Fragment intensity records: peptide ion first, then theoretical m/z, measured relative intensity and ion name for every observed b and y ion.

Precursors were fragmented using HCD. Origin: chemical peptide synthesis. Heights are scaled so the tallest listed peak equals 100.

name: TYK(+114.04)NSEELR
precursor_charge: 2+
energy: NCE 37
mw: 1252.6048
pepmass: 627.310
peaks:
  175.1190: 38  # y_1
  265.1183: 5  # b_2
  288.2030: 27  # y_2
  417.2456: 12  # y_3
  495.2542: 8  # y_7^2
  507.2562: 17  # b_3
  546.2882: 10  # y_4
  633.3203: 48  # y_5
  747.3632: 100  # y_6
  989.5010: 85  # y_7
  1152.5643: 5  # y_8

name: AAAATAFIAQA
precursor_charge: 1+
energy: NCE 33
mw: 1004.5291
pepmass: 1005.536
peaks:
  143.0815: 13  # b_2
  214.1186: 52  # b_3
  218.1135: 19  # y_2
  285.1557: 49  # b_4
  289.1506: 19  # y_3
  386.2034: 74  # b_5
  402.2347: 4  # y_4
  457.2405: 100  # b_6
  549.3031: 4  # y_5
  604.3090: 68  # b_7
  717.3930: 19  # b_8
  788.4301: 4  # b_9
  934.4993: 1  # y_10

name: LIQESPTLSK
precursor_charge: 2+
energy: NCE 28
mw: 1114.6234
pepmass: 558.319
peaks:
  147.1128: 3  # y_1
  227.1754: 35  # b_2
  234.1448: 17  # y_2
  273.1683: 6  # y_5^2
  316.6843: 5  # y_6^2
  347.2289: 9  # y_3
  355.2340: 12  # b_3
  445.2349: 24  # y_8^2
  448.2766: 5  # y_4
  484.2766: 3  # b_4
  501.7769: 10  # y_9^2
  545.3293: 31  # y_5
  571.3086: 2  # b_5
  632.3614: 35  # y_6
  761.4039: 50  # y_7
  889.4625: 100  # y_8
  1002.5466: 6  # y_9

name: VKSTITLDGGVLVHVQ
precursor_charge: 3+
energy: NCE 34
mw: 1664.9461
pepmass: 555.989
peaks:
  147.0764: 27  # y_1
  228.1707: 11  # b_2
  246.1448: 13  # y_2
  298.1818: 14  # y_5^2
  315.2027: 3  # b_3
  315.6947: 3  # b_6^2
  347.7159: 2  # y_6^2
  372.2367: 2  # b_7^2
  383.2037: 88  # y_3
  416.2504: 5  # b_4
  458.2609: 9  # b_9^2
  482.2722: 55  # y_4
  529.3344: 15  # b_5
  595.3562: 100  # y_5
  630.3821: 27  # b_6
  694.4246: 13  # y_6
  743.4662: 6  # b_7
  751.4461: 14  # y_7
  808.4676: 30  # y_8
  858.4931: 6  # b_8
  923.4945: 32  # y_9
  972.5360: 15  # b_10
  1036.5786: 3  # y_10
  1071.6045: 5  # b_11
  1137.6262: 2  # y_11

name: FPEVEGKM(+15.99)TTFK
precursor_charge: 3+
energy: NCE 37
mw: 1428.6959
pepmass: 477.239
peaks:
  147.1128: 100  # y_1
  245.1284: 21  # b_2
  294.1812: 73  # y_2
  374.1711: 14  # b_3
  386.2071: 3  # y_6^2
  395.2289: 39  # y_3
  414.7178: 25  # y_7^2
  467.7206: 2  # b_8^2
  473.2395: 8  # b_4
  496.2766: 56  # y_4
  528.7733: 23  # y_9^2
  593.2946: 22  # y_10^2
  602.2820: 5  # b_5
  641.8210: 16  # y_11^2
  642.3025: 9  # b_11^2
  643.3120: 37  # y_5
  659.3035: 3  # b_6
  771.4069: 7  # y_6
  787.3985: 5  # b_7
  828.4284: 49  # y_7
  957.4710: 38  # y_8
  1056.5394: 17  # y_9
  1185.5820: 8  # y_10

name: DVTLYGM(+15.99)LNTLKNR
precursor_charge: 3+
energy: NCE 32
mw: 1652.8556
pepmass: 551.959
peaks:
  175.1190: 3  # y_1
  215.1026: 34  # b_2
  289.1619: 11  # y_2
  316.1503: 23  # b_3
  417.2568: 14  # y_3
  429.7614: 5  # y_7^2
  503.2791: 9  # y_8^2
  530.3409: 9  # y_4
  531.7899: 40  # y_9^2
  613.3215: 100  # y_10^2
  631.3886: 14  # y_5
  669.8635: 18  # y_11^2
  720.3874: 34  # y_12^2
  745.4315: 22  # y_6
  858.5156: 20  # y_7
  1005.5510: 3  # y_8
  1062.5724: 13  # y_9
  1225.6357: 5  # y_10

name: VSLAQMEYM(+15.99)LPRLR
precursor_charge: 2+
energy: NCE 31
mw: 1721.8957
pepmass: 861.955
peaks:
  175.1190: 100  # y_1
  288.2030: 17  # y_2
  300.1918: 33  # b_3
  371.2289: 33  # b_4
  482.7735: 17  # y_7^2
  541.3569: 33  # y_4
  630.3279: 17  # b_6
  759.3705: 33  # b_7
  812.4209: 17  # y_13^2
  964.5397: 17  # y_7

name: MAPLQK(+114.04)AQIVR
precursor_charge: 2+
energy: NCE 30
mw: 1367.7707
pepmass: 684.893
peaks:
  175.1190: 6  # y_1
  203.0849: 5  # b_2
  274.1874: 3  # y_2
  300.1376: 3  # b_3
  387.2714: 3  # y_3
  478.7854: 4  # y_7^2
  515.3300: 4  # y_4
  535.3275: 3  # y_8^2
  583.8538: 100  # y_9^2
  586.3671: 9  # y_5
  619.3724: 6  # y_10^2
  783.4182: 2  # b_6
  828.5050: 12  # y_6
  956.5636: 16  # y_7
  1069.6477: 7  # y_8
  1166.7004: 11  # y_9

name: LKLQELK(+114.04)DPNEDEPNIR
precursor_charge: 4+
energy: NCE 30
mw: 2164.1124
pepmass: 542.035
peaks:
  175.1190: 11  # y_1
  242.1863: 7  # b_2
  250.1530: 32  # y_4^2
  288.2030: 8  # y_2
  306.6894: 2  # b_5^2
  355.2704: 3  # b_3
  402.2459: 16  # y_3
  483.3289: 4  # b_4
  499.2987: 100  # y_4
  541.8138: 14  # b_8^2
  542.2569: 12  # y_9^2
  590.3402: 3  # b_9^2
  612.3715: 13  # b_5
  628.3413: 17  # y_5
  647.3617: 7  # b_10^2
  711.8830: 4  # b_11^2
  720.8393: 4  # y_11^2
  743.3682: 18  # y_6
  769.3965: 8  # b_12^2
  833.9178: 2  # b_13^2
  872.4108: 7  # y_7
  967.5935: 4  # b_7
  986.4537: 3  # y_8
  1082.6205: 5  # b_8